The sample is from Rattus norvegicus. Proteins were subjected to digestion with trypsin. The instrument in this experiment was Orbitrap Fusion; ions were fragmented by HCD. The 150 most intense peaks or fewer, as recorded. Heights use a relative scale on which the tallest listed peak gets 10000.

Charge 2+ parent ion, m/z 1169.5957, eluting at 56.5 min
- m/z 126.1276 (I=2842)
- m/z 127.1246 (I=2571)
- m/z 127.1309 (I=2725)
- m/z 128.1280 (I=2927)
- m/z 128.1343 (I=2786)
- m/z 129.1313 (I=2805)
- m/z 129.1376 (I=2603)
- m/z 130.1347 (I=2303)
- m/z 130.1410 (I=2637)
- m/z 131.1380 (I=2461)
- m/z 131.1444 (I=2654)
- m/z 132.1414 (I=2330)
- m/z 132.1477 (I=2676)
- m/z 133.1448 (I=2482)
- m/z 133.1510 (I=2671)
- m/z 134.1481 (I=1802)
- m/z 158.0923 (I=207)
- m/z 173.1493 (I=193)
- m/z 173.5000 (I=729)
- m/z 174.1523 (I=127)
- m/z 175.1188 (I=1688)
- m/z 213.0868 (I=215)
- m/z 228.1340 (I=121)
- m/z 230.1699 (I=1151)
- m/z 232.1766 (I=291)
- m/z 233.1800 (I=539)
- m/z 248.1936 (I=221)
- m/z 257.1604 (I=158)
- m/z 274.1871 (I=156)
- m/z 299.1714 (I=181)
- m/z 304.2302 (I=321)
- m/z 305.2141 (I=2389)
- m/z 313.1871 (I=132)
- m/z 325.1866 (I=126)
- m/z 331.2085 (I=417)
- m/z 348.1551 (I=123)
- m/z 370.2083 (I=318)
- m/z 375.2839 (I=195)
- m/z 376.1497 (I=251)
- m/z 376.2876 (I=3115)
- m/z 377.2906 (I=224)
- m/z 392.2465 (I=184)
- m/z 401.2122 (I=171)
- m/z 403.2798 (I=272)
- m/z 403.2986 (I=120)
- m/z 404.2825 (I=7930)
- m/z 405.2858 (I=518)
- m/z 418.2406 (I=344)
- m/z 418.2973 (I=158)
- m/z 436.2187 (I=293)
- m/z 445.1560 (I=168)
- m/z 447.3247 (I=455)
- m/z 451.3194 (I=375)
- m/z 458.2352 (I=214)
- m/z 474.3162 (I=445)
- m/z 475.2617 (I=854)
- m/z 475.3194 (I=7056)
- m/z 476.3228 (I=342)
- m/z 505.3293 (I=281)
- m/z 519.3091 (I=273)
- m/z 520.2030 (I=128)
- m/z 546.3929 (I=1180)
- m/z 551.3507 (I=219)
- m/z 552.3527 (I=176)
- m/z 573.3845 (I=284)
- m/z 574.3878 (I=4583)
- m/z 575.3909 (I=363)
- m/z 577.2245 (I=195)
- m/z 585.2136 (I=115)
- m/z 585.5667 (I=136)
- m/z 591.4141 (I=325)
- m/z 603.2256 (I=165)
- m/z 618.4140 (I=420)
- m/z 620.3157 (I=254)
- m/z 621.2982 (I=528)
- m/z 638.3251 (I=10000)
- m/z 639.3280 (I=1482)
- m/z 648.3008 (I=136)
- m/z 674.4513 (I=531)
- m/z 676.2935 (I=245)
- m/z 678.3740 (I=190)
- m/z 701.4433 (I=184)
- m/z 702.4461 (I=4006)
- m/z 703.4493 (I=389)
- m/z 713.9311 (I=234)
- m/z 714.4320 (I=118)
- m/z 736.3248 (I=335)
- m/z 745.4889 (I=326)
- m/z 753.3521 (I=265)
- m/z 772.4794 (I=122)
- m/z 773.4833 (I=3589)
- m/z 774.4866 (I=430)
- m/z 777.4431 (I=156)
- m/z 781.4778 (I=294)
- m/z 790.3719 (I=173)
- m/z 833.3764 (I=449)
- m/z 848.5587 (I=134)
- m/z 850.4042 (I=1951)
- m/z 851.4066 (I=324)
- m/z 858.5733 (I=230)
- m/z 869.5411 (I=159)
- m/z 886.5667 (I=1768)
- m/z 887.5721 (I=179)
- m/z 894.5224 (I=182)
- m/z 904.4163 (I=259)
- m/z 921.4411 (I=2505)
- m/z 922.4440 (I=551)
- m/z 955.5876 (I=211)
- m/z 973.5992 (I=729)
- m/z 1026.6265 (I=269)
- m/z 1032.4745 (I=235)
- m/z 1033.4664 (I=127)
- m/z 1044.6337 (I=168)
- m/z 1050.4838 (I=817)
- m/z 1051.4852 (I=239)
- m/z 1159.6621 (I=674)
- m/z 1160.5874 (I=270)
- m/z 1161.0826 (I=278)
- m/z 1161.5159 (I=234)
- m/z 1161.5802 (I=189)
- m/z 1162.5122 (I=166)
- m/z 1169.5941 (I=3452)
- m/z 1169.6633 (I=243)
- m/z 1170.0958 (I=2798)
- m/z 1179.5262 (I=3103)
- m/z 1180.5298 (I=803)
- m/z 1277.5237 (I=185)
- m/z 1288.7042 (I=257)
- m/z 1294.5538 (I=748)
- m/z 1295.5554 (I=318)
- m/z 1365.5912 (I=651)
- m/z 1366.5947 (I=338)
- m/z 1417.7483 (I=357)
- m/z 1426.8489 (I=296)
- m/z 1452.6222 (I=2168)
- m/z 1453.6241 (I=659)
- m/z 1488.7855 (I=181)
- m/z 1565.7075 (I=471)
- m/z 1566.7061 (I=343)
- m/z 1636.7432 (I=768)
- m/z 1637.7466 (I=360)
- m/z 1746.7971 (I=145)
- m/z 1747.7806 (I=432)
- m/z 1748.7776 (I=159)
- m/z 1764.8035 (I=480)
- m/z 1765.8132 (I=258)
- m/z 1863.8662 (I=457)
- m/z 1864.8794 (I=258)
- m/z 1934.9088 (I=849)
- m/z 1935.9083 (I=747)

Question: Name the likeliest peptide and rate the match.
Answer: (tmtpro)-VAVQAISADEEAPDYGSGVR
Estimated confidence: 99%
Also possible: none found

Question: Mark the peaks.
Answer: 175.12 (y1) | 274.19 (y2) | 331.21 (y3) | 418.24 (y4) | 475.26 (y5) | 638.33 (y6) | 753.35 (y7) | 850.40 (y8) | 921.44 (y9) | 1050.48 (y10) | 1179.53 (y11) | 1294.55 (y12) | 1365.59 (y13) | 1452.62 (y14) | 1565.71 (y15) | 1636.74 (y16) | 1764.80 (y17) | 1863.87 (y18) | 1934.91 (y19) | 404.28 (b1) | 475.32 (b2) | 574.39 (b3) | 702.45 (b4) | 773.48 (b5) | 886.57 (b6) | 973.60 (b7) | 1044.63 (b8) | 1159.66 (b9) | 1288.70 (b10) | 1417.75 (b11) | 1488.79 (b12) | 158.09 (y1-17) | 257.16 (y2-17) | 401.21 (y4-17) | 458.24 (y5-17) | 620.32 (y6-18) | 621.30 (y6-17) | 736.32 (y7-17) | 833.38 (y8-17) | 904.42 (y9-17) | 1032.47 (y10-18) | 1161.52 (y11-18) | 1277.52 (y12-17) | 1746.80 (y17-18) | 1747.78 (y17-17) | 869.54 (b6-17) | 955.59 (b7-18) | 1026.63 (b8-18) | 376.29 (a1) | 447.32 (a2) | 546.39 (a3) | 674.45 (a4) | 745.49 (a5) | 858.57 (a6) | 1160.59 (p-18(2+)) | 1169.59 (p(2+)) | 213.09 (internal PD) | 228.13 (internal VQ) | 299.17 (internal AVQ) | 313.19 (internal QAI) | 370.21 (internal AVQA) | 376.15 (internal PDY) | 445.16 (internal ADEE) | 520.20 (internal PDYGS) | 577.22 (internal PDYGSG) | 305.21 (cleaved tag) | 126.13 (reporter) | 127.12 (reporter) | 127.13 (reporter) | 128.13 (reporter) | 128.13 (reporter) | 129.13 (reporter) | 129.14 (reporter) | 130.13 (reporter) | 130.14 (reporter) | 131.14 (reporter) | 131.14 (reporter) | 132.14 (reporter) | 132.15 (reporter) | 133.14 (reporter) | 133.15 (reporter) | 134.15 (reporter) | 377.29 (a1 13C) | 405.29 (b1 13C) | 476.32 (b2 13C) | 575.39 (b3 13C) | 639.33 (y6 13C) | 703.45 (b4 13C) | 774.49 (b5 13C) | 851.41 (y8 13C) | 887.57 (b6 13C) | 922.44 (y9 13C) | 1051.49 (y10 13C) | 1161.08 (p-18(2+) 13C) | 1161.58 (p-18(2+) 13C2) | 1162.51 (y11-18 13C) | 1170.10 (p(2+) 13C) | 1180.53 (y11 13C) | 1295.56 (y12 13C) | 1366.59 (y13 13C) | 1453.62 (y14 13C) | 1566.71 (y15 13C) | 1637.75 (y16 13C) | 1748.78 (y17-17 13C) | 1765.81 (y17 13C) | 1864.88 (y18 13C) | 1935.91 (y19 13C)